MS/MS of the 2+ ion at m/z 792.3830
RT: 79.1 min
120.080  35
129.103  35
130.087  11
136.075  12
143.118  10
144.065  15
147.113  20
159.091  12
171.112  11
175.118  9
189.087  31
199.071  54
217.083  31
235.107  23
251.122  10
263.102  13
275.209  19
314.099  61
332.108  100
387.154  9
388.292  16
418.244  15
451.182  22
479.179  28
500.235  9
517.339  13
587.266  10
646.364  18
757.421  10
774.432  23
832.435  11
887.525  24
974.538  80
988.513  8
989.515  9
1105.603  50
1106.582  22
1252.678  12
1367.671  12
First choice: DTDFMSLQEELKK [firm, 99%]
PTMs: none
Theoretical neutral mass: 1582.7549 Da
Error: -2.2 ppm
Intensity explained: 81%
Cleavages seen: 10 of 12
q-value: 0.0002
From protein: Sarcolemmal membrane-associated protein (Slmap, P0C219)
Position in protein: 627-639
Measured neutral mass: 1582.751 Da
Residues whose order the peaks leave open: D1-T2, Q8-E9
What each peak is: 332.108 is b3; 974.538 is y8; 314.099 is b3-H2O; 199.071 is b2-H2O; 1105.603 is y9; 129.103 is y1-H2O; 120.080 is immonium F; 189.087 is a2; 217.083 is b2; 479.179 is b4; 887.525 is y7; 774.432 is y6; 235.107 is internal-DF-CO; 451.182 is a4; 147.113 is y1; 275.209 is y2; 388.292 is y3; 263.102 is internal-DF; 517.339 is y4; 1367.671 is y11; 1252.678 is y10; 130.087 is y1-NH3; 757.421 is y6-NH3; 387.154 is internal-QEE; 500.235 is internal-LQEE

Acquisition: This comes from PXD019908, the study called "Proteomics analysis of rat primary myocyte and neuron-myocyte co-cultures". The sample originates from Rattus norvegicus. Conditions of this sample: material: neonatal cardiomyocyte and sympathetic neuron co-culture cells; treatment: co-culture with sympathetic stellate neurons. Protein digestion was performed with trypsin. MS used: Q Exactive.